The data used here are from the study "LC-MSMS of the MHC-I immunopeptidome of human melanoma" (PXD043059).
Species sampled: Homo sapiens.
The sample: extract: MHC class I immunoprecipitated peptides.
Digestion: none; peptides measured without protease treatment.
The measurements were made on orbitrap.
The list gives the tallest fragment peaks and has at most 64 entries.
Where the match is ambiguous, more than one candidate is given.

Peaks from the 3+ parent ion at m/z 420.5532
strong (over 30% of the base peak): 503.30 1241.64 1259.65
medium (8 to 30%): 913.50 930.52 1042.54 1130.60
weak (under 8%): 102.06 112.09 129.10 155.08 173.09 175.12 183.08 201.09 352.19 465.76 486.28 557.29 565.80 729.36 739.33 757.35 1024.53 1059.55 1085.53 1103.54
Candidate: EAEARAEARTR
Certainty: near certain
Elemental formula: C49H86N20O19 | Error: -0.0 ppm | Share of listed intensity explained: 75% | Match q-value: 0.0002 | Source protein: Melanoma-associated antigen D1 (MAGED1, Q9Y5V3) | Position in protein: 683-693 | Protein's organism: Homo sapiens
Identified fragments:
* 175.12 = y1
* 503.30 = y4
* 352.19 = y6^2
* 930.52 = y8
* 465.76 = y8^2
* 1130.60 = y10
* 565.80 = y10^2
* 201.09 = b2
* 757.35 = b7
* 1085.53 = b10
* 486.28 = y4-NH3
* 913.50 = y8-NH3
* 1042.54 = y9-NH3
* 557.29 = y10-NH3^2
* 183.08 = b2-H2O
* 739.33 = b7-H2O
* 102.06 = a1
* 173.09 = a2
* 729.36 = a7
* 1259.65 = p
* 112.09 = immonium R-NH3